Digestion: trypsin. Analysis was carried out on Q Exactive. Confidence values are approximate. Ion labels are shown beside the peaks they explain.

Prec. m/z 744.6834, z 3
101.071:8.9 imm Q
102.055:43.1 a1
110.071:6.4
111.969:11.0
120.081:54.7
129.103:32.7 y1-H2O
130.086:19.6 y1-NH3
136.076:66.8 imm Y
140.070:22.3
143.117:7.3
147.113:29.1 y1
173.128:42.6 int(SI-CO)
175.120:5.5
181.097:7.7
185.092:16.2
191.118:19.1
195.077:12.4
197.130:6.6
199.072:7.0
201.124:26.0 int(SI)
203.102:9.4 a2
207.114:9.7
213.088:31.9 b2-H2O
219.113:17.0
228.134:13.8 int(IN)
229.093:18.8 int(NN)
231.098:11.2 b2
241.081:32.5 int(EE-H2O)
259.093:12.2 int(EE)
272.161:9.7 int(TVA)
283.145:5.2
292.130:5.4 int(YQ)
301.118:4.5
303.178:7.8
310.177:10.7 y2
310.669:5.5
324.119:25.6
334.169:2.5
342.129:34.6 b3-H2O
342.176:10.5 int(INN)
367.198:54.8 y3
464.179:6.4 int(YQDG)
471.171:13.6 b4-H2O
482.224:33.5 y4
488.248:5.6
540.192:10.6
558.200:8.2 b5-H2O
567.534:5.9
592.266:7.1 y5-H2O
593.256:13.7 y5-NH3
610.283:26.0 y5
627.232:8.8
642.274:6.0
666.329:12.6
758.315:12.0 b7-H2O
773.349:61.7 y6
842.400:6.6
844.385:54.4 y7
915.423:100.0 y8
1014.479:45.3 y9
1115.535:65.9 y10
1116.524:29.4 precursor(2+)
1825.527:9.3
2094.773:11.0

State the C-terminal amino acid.
Lysine [K].

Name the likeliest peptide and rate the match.
ETEESSINNITVAAYQDGYK
Certainty: high